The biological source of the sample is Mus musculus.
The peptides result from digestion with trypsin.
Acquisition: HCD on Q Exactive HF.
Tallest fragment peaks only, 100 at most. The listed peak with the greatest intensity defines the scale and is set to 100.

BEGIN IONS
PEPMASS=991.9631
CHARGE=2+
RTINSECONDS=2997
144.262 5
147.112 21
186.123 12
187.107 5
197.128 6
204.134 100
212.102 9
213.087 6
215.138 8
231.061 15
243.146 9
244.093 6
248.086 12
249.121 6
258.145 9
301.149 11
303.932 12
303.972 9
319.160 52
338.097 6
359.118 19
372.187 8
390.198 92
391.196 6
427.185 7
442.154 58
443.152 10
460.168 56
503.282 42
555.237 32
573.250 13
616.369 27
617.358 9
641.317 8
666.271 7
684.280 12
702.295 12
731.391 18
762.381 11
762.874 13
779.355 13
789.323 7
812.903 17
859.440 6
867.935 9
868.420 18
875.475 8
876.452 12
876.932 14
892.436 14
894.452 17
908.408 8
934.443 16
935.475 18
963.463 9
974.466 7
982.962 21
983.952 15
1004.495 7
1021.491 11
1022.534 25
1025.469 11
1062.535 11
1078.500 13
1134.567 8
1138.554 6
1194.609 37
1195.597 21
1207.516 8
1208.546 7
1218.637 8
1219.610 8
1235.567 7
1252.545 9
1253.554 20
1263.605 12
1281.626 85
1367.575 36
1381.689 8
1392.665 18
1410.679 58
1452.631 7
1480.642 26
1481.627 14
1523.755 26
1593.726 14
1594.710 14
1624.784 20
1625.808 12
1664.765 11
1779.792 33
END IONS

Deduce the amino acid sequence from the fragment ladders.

The precursor ion at m/z 991.9631 carries charge 2+, so its neutral mass is 1981.912 Da.

y ladder (C-terminus first), start = water + proton (19.018):
y1 147.112: +128.094 = K
y2 204.134: +57.022 = G
y3 319.160: +115.026 = D
y4 390.198: +71.038 = A
y5 503.282: +113.084 = L/I
y6 616.369: +113.087 = L/I
y7 731.391: +115.022 = D
y8 894.452: +163.061 = Y
y9 1022.534: +128.082 = K
y 1281.626: +259.092 = a gap that may be C(+57.02) + V, or M + Q (this step gives no order)
y 1410.679: +129.053 = E
y 1523.755: +113.076 = L/I
y 1624.784: +101.029 = T
Delta mass, final y ion to intact peptide (MH+): 358.13 = a gap, not read here

b fragments, read from the N-terminus, starting with one proton (1.007):
b2 231.061: +230.054 = a gap consistent with D + D
b3 359.118: +128.057 = Q
b4 460.168: +101.050 = T
b5 573.250: +113.082 = L/I
b6 702.295: +129.045 = E
b7 789.323: +87.028 = S
b 1252.545: +463.222 = a gap, not read here
b 1367.575: +115.030 = D
b 1480.642: +113.067 = L/I
b 1593.726: +113.084 = L/I
b 1664.765: +71.039 = A
b 1779.792: +115.027 = D
From the last b ion to the whole peptide (MH+ - H2O): 185.12 = a gap that may be G + K (this step gives no order)

The complement of y 1022.534 lies 172.07 from b 789.323: a gap that may be A + T (this step gives no order)

From these steps alone: <230.054>QTLES<172.07>KYDLLADGK. L = Leu or Ile.

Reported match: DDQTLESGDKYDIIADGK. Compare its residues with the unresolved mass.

230.054 Da is DD, whose residues add up to 230.054.
172.07 Da is GD, whose residues add up to 172.048.
The peptide's calculated mass is 1981.912 Da.

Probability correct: 99%
Ion assignments: y2 at 204.134, y4 at 390.198, y12 at 1281.626, y13 at 1410.679, b4-H2O at 442.154, b4 at 460.168, y3 at 319.160, y5 at 503.282, y11 at 1194.609, b12 at 1367.575, b16 at 1779.792, b5-H2O at 555.237, y6 at 616.369, b13 at 1480.642, y14 at 1523.755, y9 at 1022.534, y1 at 147.112, p-H2O++ at 982.962, y15 at 1624.784, b3 at 359.118, y16-NH3++ at 868.420, y13-H2O at 1392.665, y7 at 731.391, y15++ at 812.903, y8 at 894.452, y17++ at 934.443, b2 at 231.061, y16++ at 876.932, b14 at 1593.726, b5 at 573.250, b6 at 702.295, y2-H2O at 186.123, y12-H2O at 1263.605, b12++ at 684.280, y8-H2O at 876.452, y14++ at 762.381, b15 at 1664.765, y3-H2O at 301.149, b11 at 1252.545, y16-H2O++ at 867.935, y12++ at 641.317, y4-H2O at 372.187, int. TL at 215.138, b7 at 789.323, int. DQ at 244.093, int. TL-H2O at 197.128, y2-NH3 at 187.107